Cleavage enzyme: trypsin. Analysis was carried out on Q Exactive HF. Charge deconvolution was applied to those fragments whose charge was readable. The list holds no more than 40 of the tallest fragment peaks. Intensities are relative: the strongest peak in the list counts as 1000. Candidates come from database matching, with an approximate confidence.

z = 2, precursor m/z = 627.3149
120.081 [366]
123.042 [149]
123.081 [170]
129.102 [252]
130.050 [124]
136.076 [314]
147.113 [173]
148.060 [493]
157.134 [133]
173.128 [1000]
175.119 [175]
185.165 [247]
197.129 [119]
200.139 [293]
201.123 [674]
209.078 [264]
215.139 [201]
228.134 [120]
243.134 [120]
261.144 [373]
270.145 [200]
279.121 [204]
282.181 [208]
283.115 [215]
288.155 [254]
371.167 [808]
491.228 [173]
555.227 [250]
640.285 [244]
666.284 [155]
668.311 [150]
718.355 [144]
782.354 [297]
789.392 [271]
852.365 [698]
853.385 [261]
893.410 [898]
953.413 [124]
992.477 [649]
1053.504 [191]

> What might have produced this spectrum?
SLSLANLGM(ox)M(ox)GK
Posterior probability: 99%
Competing matches: none in contention

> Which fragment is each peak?
- y1-18, 129.102
- y1, 147.113
- a2, 173.128
- b2, 201.123
- b3-18, 270.145
- b3, 288.155
- y5-64, 491.228
- y5, 555.227
- y6, 668.311
- y7-64, 718.355
- y7, 782.354
- y8-64, 789.392
- y8, 853.385
- y10, 1053.504

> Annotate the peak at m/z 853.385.
The peak at m/z 853.385 belongs to y8, i.e. the last 8 residues (ANLGMMGK), charge 1+.

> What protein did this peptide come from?
F-box/LRR-repeat protein 18 (FBXL18, Q96ME1), residues 562 to 573.

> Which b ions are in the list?
b2 and b3.

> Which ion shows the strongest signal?
The m/z 173.128 peak is a2, meaning the first 2 residues (SL), charge 1+, minus CO.